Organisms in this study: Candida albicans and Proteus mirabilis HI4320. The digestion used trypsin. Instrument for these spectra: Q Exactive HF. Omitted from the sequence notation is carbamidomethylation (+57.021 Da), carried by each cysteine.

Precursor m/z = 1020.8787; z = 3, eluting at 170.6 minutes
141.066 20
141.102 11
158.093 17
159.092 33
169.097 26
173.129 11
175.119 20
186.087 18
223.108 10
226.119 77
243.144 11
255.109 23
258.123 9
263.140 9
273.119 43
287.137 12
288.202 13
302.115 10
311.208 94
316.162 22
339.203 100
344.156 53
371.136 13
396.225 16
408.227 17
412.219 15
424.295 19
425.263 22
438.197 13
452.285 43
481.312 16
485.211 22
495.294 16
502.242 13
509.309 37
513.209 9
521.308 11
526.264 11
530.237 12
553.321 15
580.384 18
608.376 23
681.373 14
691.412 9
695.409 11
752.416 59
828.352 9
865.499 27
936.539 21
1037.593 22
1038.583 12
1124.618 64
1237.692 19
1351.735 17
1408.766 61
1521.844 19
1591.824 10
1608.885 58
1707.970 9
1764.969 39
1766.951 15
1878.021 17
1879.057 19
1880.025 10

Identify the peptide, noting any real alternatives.
GTNAWDSIPAGIIGVSIGNISTAIAQQHLR [0.99]

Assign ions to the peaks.
b2-H2O 141.066 | internal PA-CO 141.102 | y1-NH3 158.093 | immonium W 159.092 | internal PA 169.097 | y1 175.119 | internal NA 186.087 | internal PAG 226.119 | b3-H2O 255.109 | internal AW 258.123 | b3 273.119 | internal TNA 287.137 | y2 288.202 | internal WD 302.115 | a4 316.162 | internal IPAG 339.203 | b4 344.156 | y3 425.263 | internal PAGII 452.285 | a5 502.242 | internal PAGIIG 509.309 | b5-NH3 513.209 | b5 530.237 | y4 553.321 | y5 681.373 | y6 752.416 | b8-NH3 828.352 | y7 865.499 | y8 936.539 | y9 1037.593 | y10 1124.618 | y11 1237.692 | y12 1351.735 | y13 1408.766 | y14 1521.844 | y15 1608.885 | y16 1707.970 | y17 1764.969